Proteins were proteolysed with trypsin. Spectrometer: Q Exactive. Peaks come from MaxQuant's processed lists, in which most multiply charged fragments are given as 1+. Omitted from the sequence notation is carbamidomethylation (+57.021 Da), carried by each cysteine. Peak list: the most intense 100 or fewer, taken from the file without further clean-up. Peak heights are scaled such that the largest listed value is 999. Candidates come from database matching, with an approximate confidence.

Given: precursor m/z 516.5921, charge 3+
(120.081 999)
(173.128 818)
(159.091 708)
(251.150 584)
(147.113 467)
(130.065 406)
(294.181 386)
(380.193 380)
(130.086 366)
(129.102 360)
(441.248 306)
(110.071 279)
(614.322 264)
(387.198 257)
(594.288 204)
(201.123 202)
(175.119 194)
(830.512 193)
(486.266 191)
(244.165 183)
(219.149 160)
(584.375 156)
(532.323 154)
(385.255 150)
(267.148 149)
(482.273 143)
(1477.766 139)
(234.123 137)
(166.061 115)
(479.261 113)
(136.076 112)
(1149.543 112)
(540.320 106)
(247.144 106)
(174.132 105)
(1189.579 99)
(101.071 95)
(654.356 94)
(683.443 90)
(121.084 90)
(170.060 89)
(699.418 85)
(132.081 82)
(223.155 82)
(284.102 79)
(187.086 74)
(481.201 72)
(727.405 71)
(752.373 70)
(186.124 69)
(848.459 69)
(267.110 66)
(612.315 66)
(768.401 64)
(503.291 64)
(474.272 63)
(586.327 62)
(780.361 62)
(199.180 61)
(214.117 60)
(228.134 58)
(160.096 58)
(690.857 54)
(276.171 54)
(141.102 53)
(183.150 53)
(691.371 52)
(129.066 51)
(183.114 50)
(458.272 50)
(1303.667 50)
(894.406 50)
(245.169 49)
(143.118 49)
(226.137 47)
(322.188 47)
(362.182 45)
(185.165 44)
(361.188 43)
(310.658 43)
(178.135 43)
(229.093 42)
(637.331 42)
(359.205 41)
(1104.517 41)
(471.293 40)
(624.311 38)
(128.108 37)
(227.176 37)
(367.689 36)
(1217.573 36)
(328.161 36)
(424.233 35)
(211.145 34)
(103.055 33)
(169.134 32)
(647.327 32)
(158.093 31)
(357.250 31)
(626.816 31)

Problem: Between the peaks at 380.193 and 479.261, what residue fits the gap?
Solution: The difference is 99.068, which corresponds to valine (V), residue mass 99.068.

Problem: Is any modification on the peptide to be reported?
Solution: None.

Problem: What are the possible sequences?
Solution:
* LHEVDWNNVFFK	99%

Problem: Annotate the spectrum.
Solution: 147.113 is y1 | 294.181 is y2 | 441.248 is y3 | 540.320 is y4 | 654.356 is y5 | 768.401 is y6 | 251.150 is b2 | 380.193 is b3 | 479.261 is b4 | 594.288 is b5 | 780.361 is b6 | 894.406 is b7 | 129.102 is y1-18 | 130.086 is y1-17 | 276.171 is y2-18 | 637.331 is y5-17 | 362.182 is b3-18 | 223.155 is a2 | 752.373 is a6 | 186.124 is int. NV-28 | 214.117 is int. NV | 219.149 is int. VF-28 | 229.093 is int. NN | 247.144 is int. VF | 267.110 is int. HE | 328.161 is int. NNV | 361.188 is int. NVF | 481.201 is int. HEVD | 110.071 is immonium H | 120.081 is immonium F | 159.091 is immonium W | 121.084 is immonium F isotope | 160.096 is immonium W isotope

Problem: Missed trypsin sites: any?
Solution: No missed sites.